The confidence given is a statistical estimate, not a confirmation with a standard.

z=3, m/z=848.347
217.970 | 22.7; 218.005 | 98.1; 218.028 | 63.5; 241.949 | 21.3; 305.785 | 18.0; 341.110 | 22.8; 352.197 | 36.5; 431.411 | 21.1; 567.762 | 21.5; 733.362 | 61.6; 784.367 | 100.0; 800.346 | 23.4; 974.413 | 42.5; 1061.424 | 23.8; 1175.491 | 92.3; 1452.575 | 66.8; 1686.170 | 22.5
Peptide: ANAKSC[Carbamidomethyl]GEC[Carbamidomethyl]IQAGPNC[Carbamidomethyl]GWC[Carbamidomethyl]TNST
ID confidence: 0.45
Peaks accounted for:
m/z 800.346: b8-H2O
m/z 1061.424: b19++
m/z 1452.575: y13

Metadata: Derived from Homo sapiens. The sample: material: cells; extract: streptavidin pull-down of biotinylated proteins. Proteolytic enzyme: trypsin. The instrument was Q Exactive HF. Fragment peaks have been charge-reduced to 1+ wherever their charge could be determined.